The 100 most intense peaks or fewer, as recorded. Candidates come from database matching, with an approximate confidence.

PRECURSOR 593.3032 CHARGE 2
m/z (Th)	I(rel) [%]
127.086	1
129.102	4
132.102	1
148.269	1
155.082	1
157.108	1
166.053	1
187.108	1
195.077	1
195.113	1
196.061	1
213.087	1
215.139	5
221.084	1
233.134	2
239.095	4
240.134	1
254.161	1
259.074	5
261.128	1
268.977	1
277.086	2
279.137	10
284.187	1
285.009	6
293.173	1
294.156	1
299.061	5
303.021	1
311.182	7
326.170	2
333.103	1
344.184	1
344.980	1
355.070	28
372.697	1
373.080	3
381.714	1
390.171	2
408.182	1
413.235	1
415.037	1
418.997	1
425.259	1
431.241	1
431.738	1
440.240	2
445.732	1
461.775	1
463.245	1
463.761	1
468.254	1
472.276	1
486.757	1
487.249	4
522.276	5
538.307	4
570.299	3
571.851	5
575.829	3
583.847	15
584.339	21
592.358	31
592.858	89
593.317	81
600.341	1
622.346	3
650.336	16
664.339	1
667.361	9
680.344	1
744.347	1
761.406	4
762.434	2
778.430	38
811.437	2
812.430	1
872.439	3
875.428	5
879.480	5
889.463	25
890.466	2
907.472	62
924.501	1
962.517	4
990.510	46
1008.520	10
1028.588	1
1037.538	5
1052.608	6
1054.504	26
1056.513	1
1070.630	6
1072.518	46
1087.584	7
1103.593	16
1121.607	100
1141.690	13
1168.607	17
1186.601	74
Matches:
  GPRPNQKEM(ox)L | 99%
Monoisotopic mass: 1184.5972 Da
Precursor error: -4.5 ppm
Share of listed intensity explained: 37%
Bonds covered: 7 of 9
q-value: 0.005
Species: Homo sapiens
Stretches of unproven order: G1-P2, P4-N5
Identified fragments: 127.09 a2, 132.10 y1, 155.08 b2, 215.14 y2-64, 261.13 y2-18, 279.14 y2, 293.17 b3-18, 294.16 b3-17, 311.18 b3, 344.18 y3-64, 390.17 y3-18, 408.18 y3, 445.73 b8-17^2, 468.25 int(PNQK), 472.28 y4-64, 522.28 b5, 593.32 int(PRPNQ), 650.34 b6, 664.34 y5, 761.41 b7-17, 778.43 b7, 875.43 y7, 879.48 a8, 889.46 b8-18, 890.47 b8-18 iso1, 907.47 b8, 990.51 b9-64, 1054.50 b9

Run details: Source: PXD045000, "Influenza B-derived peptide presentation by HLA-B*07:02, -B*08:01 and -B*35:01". Derived from Homo sapiens. Experimental condition: strain: C1R.B*07:02; material: B-lymphoblastoid cells; genotype: transfected with HLA-B*07:02; treatment: uninfected; extract: HLA class I peptides immunopurified with W6/32 antibody; fraction: pool 1. No digest: the peptides were measured without adding a protease. Instrument for these spectra: Q Exactive.